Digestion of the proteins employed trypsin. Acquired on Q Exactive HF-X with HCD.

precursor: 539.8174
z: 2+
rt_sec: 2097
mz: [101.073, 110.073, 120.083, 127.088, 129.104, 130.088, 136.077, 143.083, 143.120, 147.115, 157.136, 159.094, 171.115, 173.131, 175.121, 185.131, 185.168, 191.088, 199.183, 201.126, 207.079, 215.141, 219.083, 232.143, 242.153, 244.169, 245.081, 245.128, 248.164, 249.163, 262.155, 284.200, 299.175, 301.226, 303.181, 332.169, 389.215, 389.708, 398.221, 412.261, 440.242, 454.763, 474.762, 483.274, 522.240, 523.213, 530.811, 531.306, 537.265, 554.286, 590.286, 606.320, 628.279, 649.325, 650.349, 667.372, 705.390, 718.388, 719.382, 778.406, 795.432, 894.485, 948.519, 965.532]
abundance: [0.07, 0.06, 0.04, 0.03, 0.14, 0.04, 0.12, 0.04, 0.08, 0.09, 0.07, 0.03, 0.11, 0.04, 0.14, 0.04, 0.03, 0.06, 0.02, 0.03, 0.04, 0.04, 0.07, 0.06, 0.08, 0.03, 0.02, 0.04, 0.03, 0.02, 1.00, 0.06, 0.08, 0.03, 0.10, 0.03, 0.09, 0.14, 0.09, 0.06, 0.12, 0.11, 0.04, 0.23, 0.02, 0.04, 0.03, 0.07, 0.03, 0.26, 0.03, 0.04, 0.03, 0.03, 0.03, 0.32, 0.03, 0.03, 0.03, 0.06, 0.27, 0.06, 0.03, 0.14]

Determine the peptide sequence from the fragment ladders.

The neutral mass is 1077.620 Da for the 2+ precursor at m/z 539.8174.

y series (read from the C-terminus; start 19.018, water plus a proton):
y1 175.121: +156.103 = R
y2 232.143: +57.022 = G
y3 303.181: +71.038 = A
y4 440.242: +137.061 = H
y5 554.286: +114.044 = N
y6 667.372: +113.086 = L/I
y7 795.432: +128.060 = Q
y9 965.532: +170.100 = tentatively A + V, or G + L/I, order unknown
Intact peptide (MH+) less the final y ion: 113.10 = L/I

b series from the N-terminal end, starting value H+ (1.007):
b2 171.115: +170.108 = tentatively A + V, or G + L/I, order unknown
b3 284.200: +113.085 = L/I
b4 412.261: +128.061 = Q

Across the two ladders, b 171.115 to the complement of y 965.532: 57.01 = G

Matched peptide: IGIQLNHAGR. Calculated mass: 1077.604 Da. The ladders do not distinguish L from I.

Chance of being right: 0.99
Fragment assignments:
Q immonium	101.073
H immonium	110.073
a2	143.120
b2	171.115
y1	175.121
y2	232.143
IQ internal	242.153
b3	284.200
GIQ internal	299.175
y3	303.181
y7-NH3^2	389.708
y7^2	398.221
b4	412.261
y4	440.242
y8^2	454.763
y9-NH3^2	474.762
y9^2	483.274
prec-H2O^2	530.811
prec-NH3^2	531.306
y5-NH3	537.265
y5	554.286
y6-NH3	650.349
y6	667.372
y7-NH3	778.406
y7	795.432
y9-NH3	948.519
y9	965.532